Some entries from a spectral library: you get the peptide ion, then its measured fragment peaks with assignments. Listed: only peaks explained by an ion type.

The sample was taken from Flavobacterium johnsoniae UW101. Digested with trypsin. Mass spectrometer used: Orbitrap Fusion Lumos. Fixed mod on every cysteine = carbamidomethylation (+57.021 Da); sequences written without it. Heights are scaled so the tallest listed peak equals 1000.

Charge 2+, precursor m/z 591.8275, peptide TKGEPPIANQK
129.10 = 841 y1-H2O
147.11 = 115 y1
186.12 = 49 KG internal
212.14 = 80 b2-H2O
230.15 = 255 b2
258.14 = 65 y2-NH3
384.22 = 62 y7++
389.22 = 91 y3
416.21 = 150 b4
460.25 = 103 y4
493.28 = 67 PPIAN internal
541.30 = 67 y10++
670.39 = 146 y6
750.42 = 124 y7-NH3
767.44 = 1000 y7
953.51 = 316 y9
Probability: 0.99

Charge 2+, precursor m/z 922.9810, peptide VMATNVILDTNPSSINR
175.12 = 76 y1
203.12 = 126 a2
231.12 = 95 b2
315.17 = 125 TNV internal
500.22 = 126 b5-NH3
616.31 = 97 b6
673.36 = 261 y6
888.45 = 312 y8
1003.48 = 399 y9
1116.57 = 640 y10
1229.65 = 1000 y11
1328.72 = 128 y12
1543.82 = 103 y14
1614.85 = 86 y15
Probability: 0.99